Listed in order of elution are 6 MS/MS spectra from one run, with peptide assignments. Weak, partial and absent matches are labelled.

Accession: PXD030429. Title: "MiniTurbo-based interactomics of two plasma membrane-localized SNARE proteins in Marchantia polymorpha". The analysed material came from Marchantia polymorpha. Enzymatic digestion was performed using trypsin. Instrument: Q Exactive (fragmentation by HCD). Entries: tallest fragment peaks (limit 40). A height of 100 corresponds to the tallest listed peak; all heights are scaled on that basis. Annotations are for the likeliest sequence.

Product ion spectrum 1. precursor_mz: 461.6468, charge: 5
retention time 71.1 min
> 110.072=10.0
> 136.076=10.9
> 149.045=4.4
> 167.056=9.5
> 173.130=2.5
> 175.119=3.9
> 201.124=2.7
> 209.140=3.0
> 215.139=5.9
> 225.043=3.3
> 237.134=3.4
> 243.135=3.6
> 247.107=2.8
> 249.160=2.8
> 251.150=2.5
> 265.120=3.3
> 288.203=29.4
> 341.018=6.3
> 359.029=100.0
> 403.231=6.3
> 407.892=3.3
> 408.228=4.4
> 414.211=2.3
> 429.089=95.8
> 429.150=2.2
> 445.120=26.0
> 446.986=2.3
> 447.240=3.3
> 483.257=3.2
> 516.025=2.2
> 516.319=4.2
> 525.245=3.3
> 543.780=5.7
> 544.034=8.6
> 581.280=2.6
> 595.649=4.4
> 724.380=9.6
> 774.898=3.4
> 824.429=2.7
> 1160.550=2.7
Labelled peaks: imm. H = 110.072, imm. Y = 136.076, y(1) = 175.119, a(2) = 215.139, b(2) = 243.135, y(2) = 288.203, y(3) = 403.231, y(9)+++ = 407.892, y(9)+++ 13C = 408.228, y(11)+++ = 483.257, y(4) = 516.319, y(14)+++ = 595.649, y(11)++ = 724.380, y(12)++ = 774.898
Call: IEYLHVTPEEREKYLDLR isolated at M+1
Est. probability: 0.99

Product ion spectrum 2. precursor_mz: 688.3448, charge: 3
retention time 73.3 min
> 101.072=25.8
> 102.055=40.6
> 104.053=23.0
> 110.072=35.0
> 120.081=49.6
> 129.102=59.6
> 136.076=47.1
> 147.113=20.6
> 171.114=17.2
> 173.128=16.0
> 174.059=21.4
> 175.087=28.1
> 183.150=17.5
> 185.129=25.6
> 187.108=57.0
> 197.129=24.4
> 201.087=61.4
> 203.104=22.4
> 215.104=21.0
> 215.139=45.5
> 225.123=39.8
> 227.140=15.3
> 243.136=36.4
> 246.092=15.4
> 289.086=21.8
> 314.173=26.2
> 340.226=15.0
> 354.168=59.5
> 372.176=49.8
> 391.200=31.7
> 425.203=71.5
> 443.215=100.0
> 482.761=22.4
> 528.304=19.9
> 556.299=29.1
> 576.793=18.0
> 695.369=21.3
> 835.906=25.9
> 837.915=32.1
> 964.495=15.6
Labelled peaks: imm. Q = 101.072, imm. E = 102.055, imm. F = 120.081, y(1)-H2O = 129.102, y(1) = 147.113, a(2) = 187.108, b(2) = 215.104, y(10)++ = 482.761, y(7) = 695.369, y(10) = 964.495
Call: DVNQQPLSESPTAGFGLSSK isolated at M+1
Est. probability: 0.45

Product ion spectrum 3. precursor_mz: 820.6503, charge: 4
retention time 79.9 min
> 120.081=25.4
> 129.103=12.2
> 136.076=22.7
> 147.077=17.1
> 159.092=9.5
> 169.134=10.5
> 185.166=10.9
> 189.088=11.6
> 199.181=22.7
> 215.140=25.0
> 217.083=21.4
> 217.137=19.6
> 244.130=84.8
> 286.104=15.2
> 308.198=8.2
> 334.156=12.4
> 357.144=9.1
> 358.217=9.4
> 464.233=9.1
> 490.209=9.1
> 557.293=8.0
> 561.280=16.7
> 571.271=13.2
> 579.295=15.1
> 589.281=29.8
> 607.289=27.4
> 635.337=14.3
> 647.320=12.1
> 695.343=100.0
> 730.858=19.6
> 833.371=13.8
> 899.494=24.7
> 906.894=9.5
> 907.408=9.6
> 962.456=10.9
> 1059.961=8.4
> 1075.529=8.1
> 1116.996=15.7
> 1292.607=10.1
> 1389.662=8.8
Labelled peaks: imm. F = 120.081, imm. Y = 136.076, a(2) = 189.088, b(2) = 217.083, b(3)-H2O = 286.104, internal-PPI = 308.198, b(4)-H2O = 357.144, y(7)++ = 358.217, y(9)-H2O++ = 464.233, y(11)-H2O++ = 589.281, y(13)++ = 695.343, y(14)++ = 730.858, y(12) = 1292.607, y(13) = 1389.662
Call: SESAPPITAGTPVVDTFM[Oxidation]APPSYDDIKANGGR isolated at M+2
Est. probability: 0.60

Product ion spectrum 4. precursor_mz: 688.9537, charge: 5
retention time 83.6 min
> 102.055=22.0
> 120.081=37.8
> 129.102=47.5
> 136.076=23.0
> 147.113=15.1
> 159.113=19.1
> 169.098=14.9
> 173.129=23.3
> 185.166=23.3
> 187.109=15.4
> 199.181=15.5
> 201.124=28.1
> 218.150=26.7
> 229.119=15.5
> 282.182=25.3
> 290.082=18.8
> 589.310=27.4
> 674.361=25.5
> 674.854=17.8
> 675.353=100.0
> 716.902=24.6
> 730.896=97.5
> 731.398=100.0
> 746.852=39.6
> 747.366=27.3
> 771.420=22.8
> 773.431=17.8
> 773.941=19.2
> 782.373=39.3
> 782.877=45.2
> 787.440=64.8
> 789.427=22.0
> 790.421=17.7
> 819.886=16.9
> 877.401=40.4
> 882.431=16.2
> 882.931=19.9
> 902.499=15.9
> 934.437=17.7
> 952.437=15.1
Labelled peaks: imm. E = 102.055, imm. F = 120.081, y(1)-H2O = 129.102, y(1) = 147.113, internal-PA = 169.098, y(2)-NH3 = 201.124, y(2) = 218.150, internal-LD = 229.119, internal-PAL = 282.182, internal-C[Carbamidomethyl]E = 290.082, b(13)++ = 674.361, y(12)++ = 675.353, b(14)++ = 730.896, b(14)++ 13C = 731.398, b(15)++ = 787.440, y(7) = 790.421, y(14)++ = 819.886, y(15)++ = 877.401, b(9)-H2O = 934.437, b(9) = 952.437
Call: GENVHSSIQKVPALILDC[Carbamidomethyl]EPSIDFSKDIEAK isolated at M+1
Est. probability: 0.90

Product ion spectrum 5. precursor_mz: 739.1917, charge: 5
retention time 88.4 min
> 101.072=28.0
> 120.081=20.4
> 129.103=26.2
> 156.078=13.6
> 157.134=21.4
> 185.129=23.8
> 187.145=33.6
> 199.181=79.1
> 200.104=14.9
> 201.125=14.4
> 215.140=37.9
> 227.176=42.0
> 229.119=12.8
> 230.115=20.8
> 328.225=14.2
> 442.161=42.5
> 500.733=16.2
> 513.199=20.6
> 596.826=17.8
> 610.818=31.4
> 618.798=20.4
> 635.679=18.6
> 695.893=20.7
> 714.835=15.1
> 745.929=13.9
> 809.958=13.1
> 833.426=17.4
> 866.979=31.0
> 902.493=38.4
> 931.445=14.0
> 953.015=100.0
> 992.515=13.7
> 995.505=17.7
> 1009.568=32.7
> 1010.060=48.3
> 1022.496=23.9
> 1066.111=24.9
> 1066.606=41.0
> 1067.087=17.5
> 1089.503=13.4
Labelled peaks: imm. Q = 101.072, a(2) = 157.134, b(2) = 185.129, internal-TLL = 328.225, b(10)-H2O++ = 500.733, y(10)++ = 596.826, y(17)+++ = 635.679, y(12)++ = 695.893, b(14)-H2O++ = 714.835, y(15)++ = 866.979, y(16)++ = 902.493, b(9) = 931.445, y(17)++ = 953.015, y(18)++ = 1009.568, y(19)++ = 1066.111, y(19)++ 13C = 1066.606, b(11) = 1089.503
Call: LATKESDADSAQQTLLITADQVVVHEGNILEKPR isolated at M+2
Est. probability: 0.35
Not ruled out: LATKESDADSAQQ[Deamidated]TLLITADQVVVHEGNILEKPR isolated at M+1 (confidence 0.25); LATKESDADSAQ[Deamidated]QTLLITADQVVVHEGNILEKPR isolated at M+1 (confidence 0.25)
Either deamidation, or the instrument picked a heavier isotope.

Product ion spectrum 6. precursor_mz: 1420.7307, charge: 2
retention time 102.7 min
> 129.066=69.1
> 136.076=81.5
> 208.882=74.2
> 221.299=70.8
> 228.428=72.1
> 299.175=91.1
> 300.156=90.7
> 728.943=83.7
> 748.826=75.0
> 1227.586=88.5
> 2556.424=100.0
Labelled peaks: y(11) = 1227.586
Call: QLDPFLLLDHFSVSPPAGFPDHPHR isolated at M+1
Est. probability: 0.40